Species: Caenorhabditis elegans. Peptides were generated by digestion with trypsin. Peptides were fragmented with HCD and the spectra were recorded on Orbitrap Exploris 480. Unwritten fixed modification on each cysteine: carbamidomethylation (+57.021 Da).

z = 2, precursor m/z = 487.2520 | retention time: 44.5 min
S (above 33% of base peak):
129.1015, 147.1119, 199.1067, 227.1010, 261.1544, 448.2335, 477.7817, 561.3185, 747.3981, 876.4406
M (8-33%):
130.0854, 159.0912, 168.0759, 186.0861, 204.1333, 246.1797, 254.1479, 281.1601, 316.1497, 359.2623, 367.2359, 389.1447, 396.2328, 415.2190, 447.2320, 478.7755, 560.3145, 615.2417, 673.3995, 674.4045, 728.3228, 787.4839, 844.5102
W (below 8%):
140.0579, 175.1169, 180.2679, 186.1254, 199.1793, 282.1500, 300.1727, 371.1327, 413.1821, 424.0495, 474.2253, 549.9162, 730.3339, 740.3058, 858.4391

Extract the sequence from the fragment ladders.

At charge 2+, a precursor m/z of 487.2520 gives a neutral mass of 972.489 Da.

The y ions, taken from the C-terminus, build up from water plus a proton (19.018):
y1 147.1119: +128.0941 = K
y2 246.1797: +99.0678 = V
y3 359.2623: +113.0826 = L/I
y5 561.3185: +202.0562 = a gap consistent with D + S
y6 747.3981: +186.0796 = W
y7 876.4406: +129.0425 = E
The last y ion falls 97.06 short of MH+, which corresponds to P

b ladder from the N-terminus, baseline proton = 1.007:
b2 227.1010: +226.0937 = a gap consistent with E + P
b3 413.1821: +186.0811 = W
b5 615.2417: +202.0596 = a gap consistent with A + M, or D + S
b6 728.3228: +113.0811 = L/I
MH+ less water exceeds the last b ion by 227.16, corresponding to a gap consistent with K + V

That gives PEW[202.0596]LVK; these steps do not settle the rest. Each L may be isoleucine.

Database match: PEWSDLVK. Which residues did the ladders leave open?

Gap 202.0596 -> SD (202.059)
The whole peptide comes to 972.492 Da, against 972.489 measured.

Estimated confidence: 99%
Fragment ions:
* 129.1015 = y1-H2O
* 130.0854 = y1-NH3
* 147.1119 = y1
* 159.0912 = imm W
* 199.1067 = a2
* 227.1010 = b2
* 246.1797 = y2
* 281.1601 = y5^2
* 316.1497 = int SDL
* 359.2623 = y3
* 371.1327 = int WSD-H2O
* 389.1447 = int WSD
* 413.1821 = b3
* 415.2190 = int SDLV
* 561.3185 = y5
* 615.2417 = b5
* 728.3228 = b6
* 747.3981 = y6
* 858.4391 = y7-H2O
* 876.4406 = y7